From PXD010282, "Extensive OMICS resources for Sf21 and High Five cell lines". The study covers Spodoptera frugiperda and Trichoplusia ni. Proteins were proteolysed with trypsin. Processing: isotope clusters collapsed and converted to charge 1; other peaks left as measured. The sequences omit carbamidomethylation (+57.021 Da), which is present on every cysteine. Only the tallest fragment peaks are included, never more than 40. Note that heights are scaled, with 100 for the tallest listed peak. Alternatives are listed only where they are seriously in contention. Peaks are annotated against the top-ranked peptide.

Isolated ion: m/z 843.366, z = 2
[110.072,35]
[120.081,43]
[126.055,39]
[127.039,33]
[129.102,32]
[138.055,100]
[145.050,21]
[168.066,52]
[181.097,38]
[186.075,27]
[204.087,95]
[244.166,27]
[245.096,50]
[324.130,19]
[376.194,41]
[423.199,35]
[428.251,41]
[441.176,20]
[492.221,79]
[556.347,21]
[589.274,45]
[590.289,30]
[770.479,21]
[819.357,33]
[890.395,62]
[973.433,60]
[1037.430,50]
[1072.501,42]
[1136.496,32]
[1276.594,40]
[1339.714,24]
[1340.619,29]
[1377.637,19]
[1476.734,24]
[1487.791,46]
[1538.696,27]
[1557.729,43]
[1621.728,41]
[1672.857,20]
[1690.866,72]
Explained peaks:
* 890.395 = y8
* 973.433 = y9-CH4SO
* 1037.430 = y9
* 245.096 = b2
* 120.081 = Imm-F
* 1072.501 = y10-CH4SO
* 376.194 = y3
* 1276.594 = y12-CH4SO
* 181.097 = b2-CH4SO
* 819.357 = y7
* 1136.496 = y10
* 590.289 = y5
* 1538.696 = y14
* 1377.637 = y13-CH4SO
Rank 1: M(ox)PTGFVM(ox)ANDVDNSR [99%]
Chemical formula: C68H108N20O26S2; Cleavages seen: 8 of 14; Residues the ladder does not order: T3-F5, N9-D10, V11-D12, N13-R15